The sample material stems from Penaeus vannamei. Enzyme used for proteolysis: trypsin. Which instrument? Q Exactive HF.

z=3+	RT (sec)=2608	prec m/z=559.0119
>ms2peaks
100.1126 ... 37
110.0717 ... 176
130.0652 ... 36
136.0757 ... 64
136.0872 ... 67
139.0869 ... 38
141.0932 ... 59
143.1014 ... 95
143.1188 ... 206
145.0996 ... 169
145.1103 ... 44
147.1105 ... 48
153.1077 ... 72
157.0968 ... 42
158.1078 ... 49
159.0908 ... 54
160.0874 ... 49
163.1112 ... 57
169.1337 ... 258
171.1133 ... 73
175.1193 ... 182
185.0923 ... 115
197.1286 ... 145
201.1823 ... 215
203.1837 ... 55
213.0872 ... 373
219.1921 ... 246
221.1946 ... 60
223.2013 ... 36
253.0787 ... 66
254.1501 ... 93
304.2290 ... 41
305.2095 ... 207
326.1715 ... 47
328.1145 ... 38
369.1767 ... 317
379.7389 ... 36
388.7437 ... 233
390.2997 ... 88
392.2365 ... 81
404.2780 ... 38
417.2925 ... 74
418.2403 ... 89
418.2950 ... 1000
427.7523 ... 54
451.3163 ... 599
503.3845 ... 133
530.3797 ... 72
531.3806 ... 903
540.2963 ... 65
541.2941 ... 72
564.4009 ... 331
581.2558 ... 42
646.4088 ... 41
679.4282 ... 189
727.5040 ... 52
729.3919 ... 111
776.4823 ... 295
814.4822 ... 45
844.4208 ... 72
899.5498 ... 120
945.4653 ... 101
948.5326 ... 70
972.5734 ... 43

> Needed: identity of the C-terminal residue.
Lysine (K)

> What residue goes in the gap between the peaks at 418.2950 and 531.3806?
Subtraction gives 113.0856, which matches the residue mass of leucine or isoleucine (L/I) (113.0841).

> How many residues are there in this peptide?
The peptide has 10 residues.

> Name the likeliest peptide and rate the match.
(+304.21)-LIPVGDPDLK(+304.21)
Probability correct: 99%

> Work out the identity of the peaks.
418.2950 [b_1]; 531.3806 [b_2]; 451.3163 [y_1]; 213.0872 [int(DP)]; 564.4009 [y_2]; 369.1767 [int(PVGD)]; 776.4823 [y_4]; 169.1337 [int(PV-CO)]; 388.7437 [y_4++]; 305.2095 [cleaved tag]; 679.4282 [y_3]; 197.1286 [int(PV)]; 503.3845 [a_2]; 899.5498 [b_6]; 185.0923 [int(DP-CO)]; 254.1501 [int(PVG)]; 390.2997 [a_1]; 948.5326 [y_6]; 727.5040 [b_4]; 326.1715 [int(PDL)]; 157.0968 [int(VG)]; 581.2558 [int(PVGDPD)]; 328.1145 [int(DPD)]; 379.7389 [y_4-H2O++]